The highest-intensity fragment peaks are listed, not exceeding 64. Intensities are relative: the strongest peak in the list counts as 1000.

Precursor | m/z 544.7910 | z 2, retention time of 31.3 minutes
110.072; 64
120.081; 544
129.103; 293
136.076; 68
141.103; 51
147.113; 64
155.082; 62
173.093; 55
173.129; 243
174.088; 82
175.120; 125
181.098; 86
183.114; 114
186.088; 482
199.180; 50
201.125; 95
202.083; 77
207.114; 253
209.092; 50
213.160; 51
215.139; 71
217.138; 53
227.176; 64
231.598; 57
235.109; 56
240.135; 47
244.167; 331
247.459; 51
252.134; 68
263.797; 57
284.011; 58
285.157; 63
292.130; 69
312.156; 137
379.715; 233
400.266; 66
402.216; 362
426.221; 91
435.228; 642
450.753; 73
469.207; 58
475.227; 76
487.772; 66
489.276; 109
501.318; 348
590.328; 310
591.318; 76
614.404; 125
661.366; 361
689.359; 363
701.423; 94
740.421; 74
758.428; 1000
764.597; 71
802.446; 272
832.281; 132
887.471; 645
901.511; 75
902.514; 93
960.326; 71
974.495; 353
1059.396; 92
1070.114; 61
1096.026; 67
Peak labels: 147.113 y1 | 244.167 y2 | 400.266 y3 | 501.318 y4 | 614.404 y5 | 701.423 y6 | 487.772 y9++ | 202.083 b2 | 129.103 y1-H2O | 174.088 a2
Possible sequences:
1) NSEGSLTRPK (confidence 90%)
Modified residues: none
Chemical formula: C44H77N15O17
Protein: Complexin-1 (CPLX1, O14810)
Observed mass: 1087.567 Da

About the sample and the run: Sample organism: Homo sapiens. The spectra were recorded with HCD fragmentation.